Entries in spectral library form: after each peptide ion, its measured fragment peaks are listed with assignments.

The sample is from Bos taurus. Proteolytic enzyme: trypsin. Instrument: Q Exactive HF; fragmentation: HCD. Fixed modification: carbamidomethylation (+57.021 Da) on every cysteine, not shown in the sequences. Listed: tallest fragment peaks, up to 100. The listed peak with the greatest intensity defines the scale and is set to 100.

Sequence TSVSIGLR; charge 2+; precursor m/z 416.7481
```text
141.06,3
141.10,3
143.08,13
143.12,8 internal IG-CO
145.06,3
147.11,6
157.10,9
157.13,2
158.09,8 y1-NH3
159.09,9
159.11,13 internal SV-CO
161.09,32 a2
169.10,5 internal SV-H2O
171.08,11 b2-H2O
171.11,3 internal IG
173.13,4 internal SI-CO
175.12,28 y1
185.09,4
185.16,2
187.11,13 internal SV
189.09,29 b2
198.12,4
201.12,4 internal SI
226.12,3
270.14,10 b3-H2O
271.18,3 y2-NH3
288.20,6 y2
304.12,11
313.03,2
316.15,3
317.72,3
328.20,7 y3-NH3
345.22,18 y3
357.18,4 b4-H2O
446.27,3
458.31,20 y4
504.30,3
528.32,3 y5-NH3
545.34,100 y5
555.32,2
561.30,3
617.38,6
632.38,2
644.41,54 y6
648.34,10
665.79,2
693.72,3
713.43,2 y7-H2O
731.44,17 y7
732.42,10
733.41,2
832.68,2
```
Certainty: 90%
Alternatives: TSVSLGLR (5%)